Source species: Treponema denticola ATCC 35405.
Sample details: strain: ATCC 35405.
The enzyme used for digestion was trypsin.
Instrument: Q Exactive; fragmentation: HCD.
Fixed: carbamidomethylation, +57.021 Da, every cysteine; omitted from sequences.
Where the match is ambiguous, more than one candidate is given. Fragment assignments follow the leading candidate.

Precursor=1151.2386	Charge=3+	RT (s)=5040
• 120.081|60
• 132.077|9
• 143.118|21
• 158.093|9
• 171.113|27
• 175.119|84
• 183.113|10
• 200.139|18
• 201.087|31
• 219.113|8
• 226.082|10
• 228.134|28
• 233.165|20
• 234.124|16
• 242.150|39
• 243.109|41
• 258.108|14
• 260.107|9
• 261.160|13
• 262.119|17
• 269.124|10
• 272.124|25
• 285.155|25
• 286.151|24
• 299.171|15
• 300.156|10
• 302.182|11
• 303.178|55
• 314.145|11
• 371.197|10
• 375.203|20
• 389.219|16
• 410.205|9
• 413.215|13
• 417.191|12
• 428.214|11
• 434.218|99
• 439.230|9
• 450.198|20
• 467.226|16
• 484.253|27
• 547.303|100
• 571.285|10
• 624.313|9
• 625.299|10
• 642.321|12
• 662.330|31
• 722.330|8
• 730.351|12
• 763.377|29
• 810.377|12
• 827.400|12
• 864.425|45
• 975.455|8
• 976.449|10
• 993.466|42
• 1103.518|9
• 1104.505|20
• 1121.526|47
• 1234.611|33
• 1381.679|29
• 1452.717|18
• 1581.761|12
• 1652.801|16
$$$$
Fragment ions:
175.119,y1
303.178,y2
434.218,y3
547.303,y4
662.330,y5
763.377,y6
864.425,y7
993.466,y8
1121.526,y9
1234.611,y10
1381.679,y11
1452.717,y12
1581.761,y13
1652.801,y14
171.113,b2
285.155,b3
413.215,b4
484.253,b5
571.285,b6
642.321,b7
827.400,b9
158.093,y1-NH3
286.151,y2-NH3
417.191,y3-NH3
975.455,y8-H2O
976.449,y8-NH3
1103.518,y9-H2O
1104.505,y9-NH3
467.226,b5-NH3
624.313,b7-H2O
625.299,b7-NH3
810.377,b9-NH3
143.118,a2
200.139,LN-CO internal
201.087,AE internal
219.113,AF internal
228.134,LN internal
233.165,FI-CO internal
234.124,NF-CO internal
242.150,IQ internal
243.109,NQ internal
258.108,QE internal
260.107,MQ internal
261.160,FI internal
262.119,NF internal
272.124,AEA internal
299.171,QVA internal
300.156,VAE internal
314.145,NQA internal
375.203,INF internal
389.219,FIQ internal
428.214,QVAE internal
120.081,F immonium
Ranking:
1. GLNQASANASNGINFIQVAEAFLQETTDIMQR (prob. 99%)
Elemental formula: C147H235N43O51S; Explained intensity: 92%; Protein match: Flagellin (TDE_1477, Q73MN1); Location: 58-89; Precursor neutral mass: 3450.694 Da